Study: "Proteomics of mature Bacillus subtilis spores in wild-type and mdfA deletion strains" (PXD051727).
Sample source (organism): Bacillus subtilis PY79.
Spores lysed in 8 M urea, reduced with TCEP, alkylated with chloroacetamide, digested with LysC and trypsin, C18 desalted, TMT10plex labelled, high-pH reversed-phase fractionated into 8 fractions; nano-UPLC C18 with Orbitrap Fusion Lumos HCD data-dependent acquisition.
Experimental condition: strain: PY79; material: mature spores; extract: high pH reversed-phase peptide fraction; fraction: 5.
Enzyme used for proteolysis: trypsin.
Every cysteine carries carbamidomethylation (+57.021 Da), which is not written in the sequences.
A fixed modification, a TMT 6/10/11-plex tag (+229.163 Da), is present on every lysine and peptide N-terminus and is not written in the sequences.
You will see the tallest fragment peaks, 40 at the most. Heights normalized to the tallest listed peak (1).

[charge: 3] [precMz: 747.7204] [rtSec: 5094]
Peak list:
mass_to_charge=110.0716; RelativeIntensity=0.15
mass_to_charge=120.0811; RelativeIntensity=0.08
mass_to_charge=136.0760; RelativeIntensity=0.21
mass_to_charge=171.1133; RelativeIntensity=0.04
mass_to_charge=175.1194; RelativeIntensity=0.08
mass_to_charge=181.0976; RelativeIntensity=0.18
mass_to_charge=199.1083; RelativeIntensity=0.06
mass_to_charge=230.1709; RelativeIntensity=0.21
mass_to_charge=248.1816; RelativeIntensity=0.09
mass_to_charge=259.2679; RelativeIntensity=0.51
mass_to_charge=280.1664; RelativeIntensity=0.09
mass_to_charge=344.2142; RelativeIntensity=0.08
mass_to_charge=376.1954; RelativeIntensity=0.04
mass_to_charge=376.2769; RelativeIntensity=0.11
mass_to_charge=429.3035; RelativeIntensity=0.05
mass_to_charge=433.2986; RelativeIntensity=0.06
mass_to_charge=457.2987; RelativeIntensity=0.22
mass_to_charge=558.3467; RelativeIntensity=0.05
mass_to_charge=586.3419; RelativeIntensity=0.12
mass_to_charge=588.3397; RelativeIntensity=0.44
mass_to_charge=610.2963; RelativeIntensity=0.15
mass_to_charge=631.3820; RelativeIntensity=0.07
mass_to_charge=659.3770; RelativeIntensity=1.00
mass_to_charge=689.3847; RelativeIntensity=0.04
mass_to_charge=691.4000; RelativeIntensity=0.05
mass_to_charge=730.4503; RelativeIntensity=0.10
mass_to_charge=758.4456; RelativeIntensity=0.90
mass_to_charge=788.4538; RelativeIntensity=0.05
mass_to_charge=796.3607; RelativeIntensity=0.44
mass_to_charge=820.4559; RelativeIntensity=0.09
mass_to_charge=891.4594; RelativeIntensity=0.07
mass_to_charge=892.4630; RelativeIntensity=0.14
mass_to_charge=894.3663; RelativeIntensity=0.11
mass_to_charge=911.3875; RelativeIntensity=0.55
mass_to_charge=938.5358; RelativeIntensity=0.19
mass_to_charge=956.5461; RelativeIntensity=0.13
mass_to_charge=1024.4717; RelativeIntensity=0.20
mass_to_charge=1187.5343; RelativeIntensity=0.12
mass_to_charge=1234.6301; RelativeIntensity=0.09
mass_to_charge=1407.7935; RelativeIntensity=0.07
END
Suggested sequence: NIMAVPTVYLNGESFGSGR 0.99
Modifications: only the fixed ones
Formula: C96[13C]4H158N25[15N]O30S
Calculated mass: 2240.1462 Da
Precursor mass error: -3.1 ppm
Intensity explained: 63%
Bond coverage: 10 of 18
From protein: NADH dehydrogenase (ahpF, P42974)
Location: 166-184
Species: Bacillus subtilis
Observed mass: 2240.139 Da
Peak labels: imm F (120.08), imm Y (136.08), AV internal (171.11), y1 (175.12), PT-H2O internal (181.10), PT internal (199.11), cleaved tag (230.17), b1 (344.21), y4 (376.20), a2 (429.30), b2 (457.30), b3 (588.34), y6 (610.30), a4 (631.38), b4 (659.38), a5 (730.45), b5 (758.45), y8 (796.36), b7-H2O (938.54), b7 (956.55)